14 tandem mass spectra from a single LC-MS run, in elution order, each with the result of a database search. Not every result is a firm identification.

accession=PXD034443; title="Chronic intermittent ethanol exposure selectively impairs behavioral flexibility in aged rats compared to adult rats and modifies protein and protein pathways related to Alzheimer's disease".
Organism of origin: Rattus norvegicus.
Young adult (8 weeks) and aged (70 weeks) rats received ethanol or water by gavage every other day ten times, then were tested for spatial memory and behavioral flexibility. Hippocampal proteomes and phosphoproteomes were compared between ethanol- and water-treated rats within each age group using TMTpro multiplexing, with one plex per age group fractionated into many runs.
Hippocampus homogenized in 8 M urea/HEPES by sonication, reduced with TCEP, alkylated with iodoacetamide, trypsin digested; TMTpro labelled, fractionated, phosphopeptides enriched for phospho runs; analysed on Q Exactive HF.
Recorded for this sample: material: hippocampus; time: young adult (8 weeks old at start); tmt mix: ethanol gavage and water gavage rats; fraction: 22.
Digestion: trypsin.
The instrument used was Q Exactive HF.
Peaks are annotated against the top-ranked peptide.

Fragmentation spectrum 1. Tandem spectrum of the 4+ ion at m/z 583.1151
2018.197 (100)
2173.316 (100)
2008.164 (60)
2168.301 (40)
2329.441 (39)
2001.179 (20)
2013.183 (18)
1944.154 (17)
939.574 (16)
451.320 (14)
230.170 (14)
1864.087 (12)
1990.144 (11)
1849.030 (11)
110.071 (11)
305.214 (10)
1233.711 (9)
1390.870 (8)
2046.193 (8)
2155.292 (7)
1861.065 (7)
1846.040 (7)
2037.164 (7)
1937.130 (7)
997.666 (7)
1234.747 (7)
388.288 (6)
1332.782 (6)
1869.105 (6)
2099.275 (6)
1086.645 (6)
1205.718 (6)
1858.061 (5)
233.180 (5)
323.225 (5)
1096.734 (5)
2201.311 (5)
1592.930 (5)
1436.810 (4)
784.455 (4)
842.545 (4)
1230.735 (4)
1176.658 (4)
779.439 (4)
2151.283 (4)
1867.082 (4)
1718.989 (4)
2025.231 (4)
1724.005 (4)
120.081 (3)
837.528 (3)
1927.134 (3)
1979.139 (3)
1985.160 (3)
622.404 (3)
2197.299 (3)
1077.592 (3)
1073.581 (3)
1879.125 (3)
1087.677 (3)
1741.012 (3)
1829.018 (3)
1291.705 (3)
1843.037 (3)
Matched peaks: 2329.44 is prec; 939.57 is b3; 451.32 is y1; 305.21 is tag ion; 1233.71 is b5; 1390.87 is y6; 997.67 is y3; 1332.78 is b6; 1086.65 is b4; 1205.72 is a5; 1096.73 is y4; 1592.93 is y8; 120.08 is Imm-F; 622.40 is y5^2; 1879.13 is b8
Suggested sequence: (+304.21)-K(+304.21)SDFFVNK(+304.21)K(+304.21) [90%]

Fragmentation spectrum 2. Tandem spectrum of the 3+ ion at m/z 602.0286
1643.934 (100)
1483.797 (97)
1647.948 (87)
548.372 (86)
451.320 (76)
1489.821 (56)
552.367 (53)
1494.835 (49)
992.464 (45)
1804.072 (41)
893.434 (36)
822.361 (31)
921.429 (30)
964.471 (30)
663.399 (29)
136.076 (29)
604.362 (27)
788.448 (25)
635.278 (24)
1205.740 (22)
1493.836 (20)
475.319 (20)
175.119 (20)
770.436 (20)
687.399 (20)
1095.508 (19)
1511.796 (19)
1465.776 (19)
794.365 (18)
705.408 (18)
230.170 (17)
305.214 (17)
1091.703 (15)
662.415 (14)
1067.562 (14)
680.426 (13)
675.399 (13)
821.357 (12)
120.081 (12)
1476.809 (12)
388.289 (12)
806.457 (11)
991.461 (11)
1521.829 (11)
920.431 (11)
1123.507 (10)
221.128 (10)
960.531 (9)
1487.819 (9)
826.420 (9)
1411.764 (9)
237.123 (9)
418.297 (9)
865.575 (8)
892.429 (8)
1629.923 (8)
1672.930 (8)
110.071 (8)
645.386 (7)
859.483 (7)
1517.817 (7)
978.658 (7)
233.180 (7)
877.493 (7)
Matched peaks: 1804.07 is prec; 136.08 is Imm-Y; 175.12 is y1; 305.21 is tag ion; 1067.56 is y8; 120.08 is Imm-F; 826.42 is y6; 865.58 is b2; 978.66 is b3
Suggested sequence: (+304.21)-K(+304.21)QINNIFYR [90%]

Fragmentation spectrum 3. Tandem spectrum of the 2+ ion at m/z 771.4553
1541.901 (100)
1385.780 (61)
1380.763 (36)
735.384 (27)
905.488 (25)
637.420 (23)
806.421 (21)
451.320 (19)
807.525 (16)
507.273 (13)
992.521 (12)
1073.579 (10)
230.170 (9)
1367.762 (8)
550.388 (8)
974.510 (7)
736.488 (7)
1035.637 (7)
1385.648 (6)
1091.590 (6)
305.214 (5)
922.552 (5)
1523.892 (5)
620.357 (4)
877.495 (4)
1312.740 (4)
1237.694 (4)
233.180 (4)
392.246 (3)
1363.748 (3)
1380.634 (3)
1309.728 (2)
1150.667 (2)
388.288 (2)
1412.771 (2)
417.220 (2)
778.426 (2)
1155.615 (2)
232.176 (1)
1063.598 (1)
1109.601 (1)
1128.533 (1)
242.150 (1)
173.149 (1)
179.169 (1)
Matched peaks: 1541.90 is prec; 735.38 is b4; 905.49 is b6; 637.42 is y3; 806.42 is b5; 451.32 is y1; 807.53 is y5; 507.27 is b2; 992.52 is b7; 1073.58 is b8-H2O; 550.39 is y2; 974.51 is b7-H2O; 736.49 is y4; 1035.64 is y7; 1091.59 is b8; 305.21 is tag ion; 922.55 is y6; 620.36 is b3; 877.50 is a6; 392.25 is b1; 1150.67 is y8; 778.43 is a5; 1063.60 is a8
Suggested sequence: (+304.21)-SDLDAVSVK(+304.21) [99%]

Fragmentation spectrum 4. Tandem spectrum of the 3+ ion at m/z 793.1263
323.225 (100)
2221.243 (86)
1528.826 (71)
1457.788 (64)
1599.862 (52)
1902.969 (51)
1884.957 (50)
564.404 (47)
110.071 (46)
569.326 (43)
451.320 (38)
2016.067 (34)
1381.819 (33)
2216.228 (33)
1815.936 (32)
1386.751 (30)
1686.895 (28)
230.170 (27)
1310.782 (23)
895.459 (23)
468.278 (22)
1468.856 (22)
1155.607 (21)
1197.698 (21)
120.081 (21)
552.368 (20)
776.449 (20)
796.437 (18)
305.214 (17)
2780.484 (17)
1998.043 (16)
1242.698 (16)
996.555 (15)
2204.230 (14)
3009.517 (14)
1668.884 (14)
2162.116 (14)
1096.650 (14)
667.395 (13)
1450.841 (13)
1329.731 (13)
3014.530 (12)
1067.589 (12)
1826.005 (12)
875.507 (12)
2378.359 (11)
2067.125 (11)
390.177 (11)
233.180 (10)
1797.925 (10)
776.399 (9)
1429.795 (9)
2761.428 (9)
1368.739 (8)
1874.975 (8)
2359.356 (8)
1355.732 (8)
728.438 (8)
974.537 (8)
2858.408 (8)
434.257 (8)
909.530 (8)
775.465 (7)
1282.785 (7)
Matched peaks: 451.32 is y1; 1381.82 is b7; 1310.78 is b6; 1468.86 is b8; 1197.70 is b5; 552.37 is y2; 796.44 is y4; 305.21 is tag ion; 996.56 is y6; 1096.65 is b4; 667.40 is y3; 1450.84 is b8-H2O; 1067.59 is y7; 1826.01 is b11; 434.26 is b1; 909.53 is y5; 1282.79 is a6
Suggested sequence: (+304.21)-EK(+304.21)TETLASLEDTK(+304.21) [99%]

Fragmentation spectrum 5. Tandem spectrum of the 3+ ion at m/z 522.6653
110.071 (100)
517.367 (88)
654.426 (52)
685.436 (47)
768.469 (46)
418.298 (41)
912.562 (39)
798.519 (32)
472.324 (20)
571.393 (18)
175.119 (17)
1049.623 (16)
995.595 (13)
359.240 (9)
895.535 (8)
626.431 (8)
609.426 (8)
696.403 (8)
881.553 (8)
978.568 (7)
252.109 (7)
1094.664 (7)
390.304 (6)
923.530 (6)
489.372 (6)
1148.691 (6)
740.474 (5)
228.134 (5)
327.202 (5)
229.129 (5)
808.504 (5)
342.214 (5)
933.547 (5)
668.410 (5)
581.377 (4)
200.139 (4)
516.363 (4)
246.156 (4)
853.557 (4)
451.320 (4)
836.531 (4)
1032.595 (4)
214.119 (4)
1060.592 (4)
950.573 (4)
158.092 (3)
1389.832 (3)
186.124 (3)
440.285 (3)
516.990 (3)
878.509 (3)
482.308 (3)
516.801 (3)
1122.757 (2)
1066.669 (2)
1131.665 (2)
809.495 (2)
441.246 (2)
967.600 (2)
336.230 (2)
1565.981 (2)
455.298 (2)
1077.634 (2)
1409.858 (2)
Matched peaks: 110.07 is Imm-H; 517.37 is b2; 654.43 is b3; 685.44 is y6; 768.47 is b4; 418.30 is b1; 912.56 is y8; 798.52 is y7; 472.32 is y4; 571.39 is y5; 175.12 is y1; 1049.62 is y9; 995.60 is b6; 359.24 is y3; 895.54 is y8-NH3; 626.43 is a3; 881.55 is b5; 978.57 is b6-NH3; 252.11 is int(HN); 1094.66 is b7; 390.30 is a1; 489.37 is a2; 1148.69 is y10; 740.47 is a4; 228.13 is int(NL); 327.20 is int(LNV); 229.13 is y2-NH3; 342.21 is y3-NH3; 668.41 is y6-NH3; 200.14 is int(NL-CO); 246.16 is y2; 853.56 is a5; 1032.60 is y9-NH3; 214.12 is int(NV); 158.09 is y1-NH3; 186.12 is int(NV-CO); 440.29 is int(LNVI); 516.99 is prec-NH3^3; 516.80 is y9-NH3^2; 1066.67 is a7; 1131.67 is y10-NH3; 441.25 is int(NLNV); 967.60 is a6; 1565.98 is prec; 455.30 is y4-NH3; 1077.63 is b7-NH3
Suggested sequence: (+304.21)-LVHNLNVILAR [99%]

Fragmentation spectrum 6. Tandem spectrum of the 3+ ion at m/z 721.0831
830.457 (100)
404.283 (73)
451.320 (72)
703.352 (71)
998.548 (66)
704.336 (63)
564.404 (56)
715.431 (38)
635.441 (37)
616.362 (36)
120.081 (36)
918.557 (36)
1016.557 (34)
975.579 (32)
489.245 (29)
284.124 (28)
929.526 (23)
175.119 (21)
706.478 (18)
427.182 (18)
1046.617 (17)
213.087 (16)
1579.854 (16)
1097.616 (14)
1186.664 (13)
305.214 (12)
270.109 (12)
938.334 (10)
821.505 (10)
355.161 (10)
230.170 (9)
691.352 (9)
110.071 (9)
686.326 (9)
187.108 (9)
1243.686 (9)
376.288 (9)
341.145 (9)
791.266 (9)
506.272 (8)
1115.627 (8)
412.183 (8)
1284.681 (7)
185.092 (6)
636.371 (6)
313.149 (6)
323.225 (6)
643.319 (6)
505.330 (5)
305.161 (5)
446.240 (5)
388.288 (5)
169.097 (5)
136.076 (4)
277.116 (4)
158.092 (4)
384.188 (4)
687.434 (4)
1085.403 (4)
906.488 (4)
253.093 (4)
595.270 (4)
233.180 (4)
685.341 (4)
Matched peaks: 830.46 is b5; 404.28 is b1; 451.32 is y1; 998.55 is b7-H2O; 564.40 is y2; 715.43 is b4; 635.44 is y3; 616.36 is b3; 918.56 is y6; 1016.56 is b7; 975.58 is y7; 284.12 is int(PDA); 929.53 is b6; 706.48 is y4; 427.18 is int(PDVD); 1046.62 is y8; 213.09 is int(PD); 1097.62 is b8-H2O; 1186.66 is b9; 305.21 is tag ion; 270.11 is int(GPD); 821.51 is y5; 355.16 is int(PDAA); 187.11 is int(VS); 1243.69 is b10; 376.29 is a1; 341.15 is int(AGPD); 1115.63 is b8; 185.09 is int(PD-CO); 169.10 is int(VS-H2O); 687.43 is a4
Suggested sequence: (+304.21)-VPDVDVSVAGPDAALK(+304.21) [99%]

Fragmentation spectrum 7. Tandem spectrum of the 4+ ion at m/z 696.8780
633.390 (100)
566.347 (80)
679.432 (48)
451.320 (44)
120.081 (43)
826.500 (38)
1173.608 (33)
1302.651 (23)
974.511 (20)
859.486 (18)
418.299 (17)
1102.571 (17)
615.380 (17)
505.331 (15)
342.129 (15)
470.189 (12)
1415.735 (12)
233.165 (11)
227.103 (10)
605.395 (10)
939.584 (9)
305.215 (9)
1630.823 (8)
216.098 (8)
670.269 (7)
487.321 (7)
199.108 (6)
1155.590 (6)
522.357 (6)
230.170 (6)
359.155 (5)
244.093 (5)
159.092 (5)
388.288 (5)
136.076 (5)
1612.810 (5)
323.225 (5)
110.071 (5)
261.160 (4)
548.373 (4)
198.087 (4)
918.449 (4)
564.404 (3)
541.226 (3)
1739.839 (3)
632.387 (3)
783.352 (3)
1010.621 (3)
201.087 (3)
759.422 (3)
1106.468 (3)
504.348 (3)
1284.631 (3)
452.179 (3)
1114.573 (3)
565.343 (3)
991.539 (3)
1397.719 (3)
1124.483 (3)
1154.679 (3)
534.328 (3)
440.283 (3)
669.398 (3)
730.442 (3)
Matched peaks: 633.39 is b3; 566.35 is y2; 679.43 is y3; 451.32 is y1; 120.08 is Imm-F; 826.50 is y4; 1173.61 is b8; 1302.65 is b9; 974.51 is b6; 859.49 is b5; 418.30 is b1; 1102.57 is b7; 615.38 is b3-H2O; 505.33 is b2; 342.13 is int(PED); 470.19 is int(QPED); 1415.74 is b10; 233.17 is int(LF-CO); 227.10 is int(PE); 605.40 is a3; 939.58 is y5; 305.22 is tag ion; 1630.82 is b12; 216.10 is int(SQ); 670.27 is int(PEDQAE); 487.32 is b2-H2O; 199.11 is int(PE-CO); 1155.59 is b8-H2O; 244.09 is int(DQ); 1612.81 is b12-H2O; 261.16 is int(LF); 198.09 is int(SQ-H2O); 541.23 is int(PEDQA); 1010.62 is y6; 201.09 is int(AE); 1284.63 is b9-H2O; 1397.72 is b10-H2O; 1154.68 is y8; 730.44 is b4
Suggested sequence: (+304.21)-LSQPEDQAEINTGSALFIDK(+304.21) [99%]

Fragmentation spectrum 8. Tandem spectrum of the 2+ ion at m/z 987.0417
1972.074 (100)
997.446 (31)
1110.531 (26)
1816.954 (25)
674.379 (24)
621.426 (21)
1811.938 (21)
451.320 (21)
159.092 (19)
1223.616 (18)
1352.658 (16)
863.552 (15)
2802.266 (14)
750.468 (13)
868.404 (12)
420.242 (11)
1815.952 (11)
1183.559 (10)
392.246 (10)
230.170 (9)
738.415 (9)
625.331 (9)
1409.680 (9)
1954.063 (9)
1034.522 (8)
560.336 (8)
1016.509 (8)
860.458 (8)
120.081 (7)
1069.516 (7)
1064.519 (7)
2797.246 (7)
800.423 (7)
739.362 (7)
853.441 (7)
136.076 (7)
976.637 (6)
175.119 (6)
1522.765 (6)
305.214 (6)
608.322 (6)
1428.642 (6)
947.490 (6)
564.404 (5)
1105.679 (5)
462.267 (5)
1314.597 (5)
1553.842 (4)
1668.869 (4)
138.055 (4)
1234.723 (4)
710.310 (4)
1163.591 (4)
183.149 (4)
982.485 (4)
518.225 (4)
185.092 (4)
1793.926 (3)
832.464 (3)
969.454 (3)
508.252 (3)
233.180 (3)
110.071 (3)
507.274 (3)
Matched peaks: 997.45 is b6; 1110.53 is b7; 674.38 is y9-H2O^2; 621.43 is y3; 451.32 is y1; 1223.62 is b8; 1352.66 is b9; 863.55 is y5; 750.47 is y4; 868.40 is b5; 420.24 is b1; 392.25 is a1; 1409.68 is b10; 739.36 is b4; 976.64 is y6; 1522.77 is b11; 305.21 is tag ion; 608.32 is b3; 564.40 is y2; 1105.68 is y7; 1553.84 is y11; 1234.72 is y8; 969.45 is a6; 507.27 is b2
Suggested sequence: (+304.21)-DSTMEEILEGLK(+304.21) [99%]

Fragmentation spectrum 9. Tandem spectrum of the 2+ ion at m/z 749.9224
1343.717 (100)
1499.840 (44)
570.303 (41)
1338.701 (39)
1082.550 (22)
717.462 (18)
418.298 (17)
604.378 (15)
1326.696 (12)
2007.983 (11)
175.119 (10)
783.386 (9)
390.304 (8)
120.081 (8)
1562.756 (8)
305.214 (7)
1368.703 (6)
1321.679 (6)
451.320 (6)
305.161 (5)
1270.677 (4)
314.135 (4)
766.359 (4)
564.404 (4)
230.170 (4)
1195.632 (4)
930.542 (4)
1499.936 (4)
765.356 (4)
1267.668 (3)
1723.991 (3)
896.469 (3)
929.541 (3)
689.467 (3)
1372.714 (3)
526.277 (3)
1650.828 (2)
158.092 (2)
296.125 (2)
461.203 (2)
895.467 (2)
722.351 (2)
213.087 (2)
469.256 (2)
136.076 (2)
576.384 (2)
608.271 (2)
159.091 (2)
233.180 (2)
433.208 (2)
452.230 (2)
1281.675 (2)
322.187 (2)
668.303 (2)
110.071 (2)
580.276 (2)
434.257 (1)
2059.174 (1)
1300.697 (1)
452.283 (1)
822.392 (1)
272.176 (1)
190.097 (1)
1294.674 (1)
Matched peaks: 570.30 is y4; 717.46 is b3; 418.30 is b1; 604.38 is b2; 175.12 is y1; 390.30 is a1; 120.08 is Imm-F; 305.21 is tag ion; 305.16 is y2-NH3; 314.14 is int(PDT); 765.36 is y6-NH3; 929.54 is b5; 689.47 is a3; 158.09 is y1-NH3; 296.13 is int(PDT-H2O); 461.20 is int(PDTF); 895.47 is y7; 469.26 is y3; 576.38 is a2; 608.27 is int(PDTFF); 159.09 is Imm-W; 452.23 is y3-NH3; 322.19 is y2; 668.30 is y5-NH3
Suggested sequence: (+304.21)-IWIPDTFFR [80%]; else (+304.21)-LWIPDTFFR [15%]

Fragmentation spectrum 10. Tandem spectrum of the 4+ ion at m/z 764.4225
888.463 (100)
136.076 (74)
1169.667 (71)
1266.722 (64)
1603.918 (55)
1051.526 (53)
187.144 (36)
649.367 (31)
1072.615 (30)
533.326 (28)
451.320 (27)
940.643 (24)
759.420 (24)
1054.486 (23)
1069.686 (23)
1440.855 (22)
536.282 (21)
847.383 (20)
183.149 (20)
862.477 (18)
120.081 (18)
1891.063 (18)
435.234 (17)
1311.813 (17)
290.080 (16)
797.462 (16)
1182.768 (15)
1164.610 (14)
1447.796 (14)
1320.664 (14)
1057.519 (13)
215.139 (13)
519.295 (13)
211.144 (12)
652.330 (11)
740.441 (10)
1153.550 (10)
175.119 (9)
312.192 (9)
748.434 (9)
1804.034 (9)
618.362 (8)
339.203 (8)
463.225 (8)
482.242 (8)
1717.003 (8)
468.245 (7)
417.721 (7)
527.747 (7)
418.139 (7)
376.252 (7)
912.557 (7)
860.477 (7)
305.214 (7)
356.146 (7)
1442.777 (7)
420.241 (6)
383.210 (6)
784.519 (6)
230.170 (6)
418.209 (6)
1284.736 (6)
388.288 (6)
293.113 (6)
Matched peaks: 888.46 is b5; 136.08 is Imm-Y; 1603.92 is y8; 1051.53 is b6; 533.33 is b2; 451.32 is y1; 940.64 is y3; 759.42 is b4; 1069.69 is y4; 1440.86 is y7; 183.15 is int(LP-CO); 1891.06 is y11; 1311.81 is y6; 1182.77 is y5; 1164.61 is b7; 1320.66 is b9-H2O; 211.14 is int(LP); 1804.03 is y10; 1717.00 is y9; 305.21 is tag ion; 356.15 is int(PEE); 420.24 is b1; 293.11 is int(EY)
Suggested sequence: (+304.21)-DLPEEYLSSIYEEIEGK(+304.21)K(+304.21) [99%]

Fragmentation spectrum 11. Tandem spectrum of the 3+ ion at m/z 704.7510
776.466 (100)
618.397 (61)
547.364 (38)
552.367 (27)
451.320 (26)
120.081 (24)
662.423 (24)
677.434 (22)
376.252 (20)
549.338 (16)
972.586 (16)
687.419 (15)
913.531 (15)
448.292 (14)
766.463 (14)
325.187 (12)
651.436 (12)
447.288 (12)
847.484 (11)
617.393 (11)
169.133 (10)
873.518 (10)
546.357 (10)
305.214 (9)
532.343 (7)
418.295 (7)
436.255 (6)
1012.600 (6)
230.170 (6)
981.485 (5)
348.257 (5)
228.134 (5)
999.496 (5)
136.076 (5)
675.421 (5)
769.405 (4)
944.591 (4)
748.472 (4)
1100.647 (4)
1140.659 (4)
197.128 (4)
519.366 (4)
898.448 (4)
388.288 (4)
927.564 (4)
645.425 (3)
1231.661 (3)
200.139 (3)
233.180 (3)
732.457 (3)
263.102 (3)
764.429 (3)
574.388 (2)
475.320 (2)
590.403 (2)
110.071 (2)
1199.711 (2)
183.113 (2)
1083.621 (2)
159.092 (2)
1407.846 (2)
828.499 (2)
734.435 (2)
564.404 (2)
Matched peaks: 776.47 is b4; 552.37 is y2; 451.32 is y1; 120.08 is Imm-F; 662.42 is b3; 549.34 is b2; 972.59 is b6; 913.53 is y5; 766.46 is y4; 325.19 is int(LNP); 651.44 is y3; 169.13 is int(PV-CO); 873.52 is b5; 305.21 is tag ion; 436.26 is b1; 1012.60 is y6; 228.13 is int(LN); 944.59 is a6; 748.47 is a4; 1100.65 is b7; 1140.66 is y7; 197.13 is int(PV); 200.14 is int(LN-CO); 263.10 is int(FD); 1199.71 is b8; 1083.62 is b7-NH3
Suggested sequence: (+304.21)-MLLNPVQVFDVTK(+304.21) [99%]

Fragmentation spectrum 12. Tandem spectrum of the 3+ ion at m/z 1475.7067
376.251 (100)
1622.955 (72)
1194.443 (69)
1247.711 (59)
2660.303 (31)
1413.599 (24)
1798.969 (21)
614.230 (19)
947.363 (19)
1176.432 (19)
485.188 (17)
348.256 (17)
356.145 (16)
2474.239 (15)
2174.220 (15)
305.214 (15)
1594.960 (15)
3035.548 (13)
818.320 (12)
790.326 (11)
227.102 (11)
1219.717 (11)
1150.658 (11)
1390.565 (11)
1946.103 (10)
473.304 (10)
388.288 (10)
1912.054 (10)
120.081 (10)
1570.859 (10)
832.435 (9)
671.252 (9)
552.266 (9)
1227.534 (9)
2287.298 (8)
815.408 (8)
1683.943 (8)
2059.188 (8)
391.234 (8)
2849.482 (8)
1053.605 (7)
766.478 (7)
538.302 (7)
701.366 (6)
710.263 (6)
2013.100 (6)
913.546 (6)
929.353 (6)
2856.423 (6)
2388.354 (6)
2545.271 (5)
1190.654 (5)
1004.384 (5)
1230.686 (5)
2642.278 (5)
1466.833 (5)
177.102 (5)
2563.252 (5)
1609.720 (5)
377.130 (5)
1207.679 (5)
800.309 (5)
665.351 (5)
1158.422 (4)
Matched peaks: 376.25 is b1; 1622.96 is b9; 1194.44 is y11; 614.23 is int(PEEEE); 1176.43 is y11-H2O; 485.19 is int(PEEE); 348.26 is a1; 356.15 is int(PEE); 2174.22 is b14; 305.21 is tag ion; 1594.96 is a9; 3035.55 is b21; 227.10 is int(PE); 1390.57 is y13; 1946.10 is b12; 473.30 is b2; 120.08 is Imm-F; 671.25 is int(PEEEEG); 552.27 is int(PPEID); 2287.30 is b15; 2059.19 is b13; 391.23 is int(PPPV); 2849.48 is b19; 1053.61 is int(PVFYNK(+304.21)); 766.48 is b5; 538.30 is int(PPPVF); 701.37 is int(PPPVFY); 710.26 is y7; 913.55 is b6; 2388.35 is b16; 1190.65 is b8; 1609.72 is y26-NH3^2; 377.13 is y4; 665.35 is int(PPEIDI)
Suggested sequence: (+304.21)-APPPVFYNK(+304.21)PPEIDITC(+57.02)WDADPVPEEEEGFEGGD [90%]

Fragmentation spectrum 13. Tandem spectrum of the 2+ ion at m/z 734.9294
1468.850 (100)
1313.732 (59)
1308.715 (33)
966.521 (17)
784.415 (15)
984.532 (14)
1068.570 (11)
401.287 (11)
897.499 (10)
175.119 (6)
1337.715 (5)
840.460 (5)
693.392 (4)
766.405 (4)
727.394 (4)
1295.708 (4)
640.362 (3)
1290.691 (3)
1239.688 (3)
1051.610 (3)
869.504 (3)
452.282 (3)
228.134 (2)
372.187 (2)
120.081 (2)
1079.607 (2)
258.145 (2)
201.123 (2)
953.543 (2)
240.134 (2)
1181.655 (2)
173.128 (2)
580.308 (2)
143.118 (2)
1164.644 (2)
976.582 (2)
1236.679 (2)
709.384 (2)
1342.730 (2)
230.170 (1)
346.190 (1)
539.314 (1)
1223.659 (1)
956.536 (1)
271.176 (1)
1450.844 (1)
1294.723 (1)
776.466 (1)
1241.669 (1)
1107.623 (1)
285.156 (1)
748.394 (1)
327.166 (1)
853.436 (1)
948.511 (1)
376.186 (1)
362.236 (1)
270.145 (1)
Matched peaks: 1468.85 is prec; 1068.57 is b7; 401.29 is y3; 175.12 is y1; 840.46 is b5; 693.39 is b4; 120.08 is Imm-F; 953.54 is b6; 1181.66 is b8; 580.31 is b3; 976.58 is y8; 271.18 is y2-NH3; 776.47 is y6; 1107.62 is y9; 362.24 is b1
Suggested sequence: (+304.21)-GMSIFLDILR [90%]

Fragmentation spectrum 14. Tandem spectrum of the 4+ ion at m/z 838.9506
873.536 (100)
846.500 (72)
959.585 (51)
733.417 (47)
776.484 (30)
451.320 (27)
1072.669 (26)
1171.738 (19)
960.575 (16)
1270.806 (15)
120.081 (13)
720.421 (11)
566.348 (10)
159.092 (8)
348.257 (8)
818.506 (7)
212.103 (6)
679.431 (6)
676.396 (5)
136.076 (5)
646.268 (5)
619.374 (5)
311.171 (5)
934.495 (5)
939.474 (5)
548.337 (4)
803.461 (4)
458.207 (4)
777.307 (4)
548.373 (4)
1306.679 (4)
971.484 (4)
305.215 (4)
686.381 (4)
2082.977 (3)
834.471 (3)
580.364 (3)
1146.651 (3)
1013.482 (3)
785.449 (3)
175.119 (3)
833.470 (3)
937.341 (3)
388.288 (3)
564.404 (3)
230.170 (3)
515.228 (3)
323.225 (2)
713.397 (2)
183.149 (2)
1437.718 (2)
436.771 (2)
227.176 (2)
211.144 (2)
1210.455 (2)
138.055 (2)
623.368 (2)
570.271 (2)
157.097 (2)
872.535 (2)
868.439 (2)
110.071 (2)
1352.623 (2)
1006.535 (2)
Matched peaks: 873.54 is y5; 846.50 is b7; 959.59 is b8; 733.42 is b6; 776.48 is y4; 451.32 is y1; 1072.67 is b9; 1171.74 is b10; 960.58 is y6; 1270.81 is b11; 566.35 is y2; 159.09 is Imm-W; 818.51 is a7; 212.10 is int(PN); 679.43 is y3; 676.40 is b5; 646.27 is int(PNVM(+15.99)GM); 619.37 is b4; 311.17 is int(VPN); 548.34 is b3; 458.21 is int(PNVM(+15.99)); 1306.68 is y8; 305.22 is tag ion; 2082.98 is y15; 1146.65 is y7; 515.23 is int(PNVM(+15.99)G); 183.15 is int(PL-CO); 1437.72 is y9; 227.18 is int(IL); 211.14 is int(PL); 157.10 is int(GV)
Suggested sequence: (+304.21)-SGVAGGILLVVPNVM(+15.99)GMMC(+57.02)WSPPLDK(+304.21) [45%]; else (+304.21)-SGVAGGILLVVPNVMGM(+15.99)MC(+57.02)WSPPLDK(+304.21) [45%]; else (+304.21)-SGVAGGILLVVPNVMGMM(+15.99)C(+57.02)WSPPLDK(+304.21) [5%]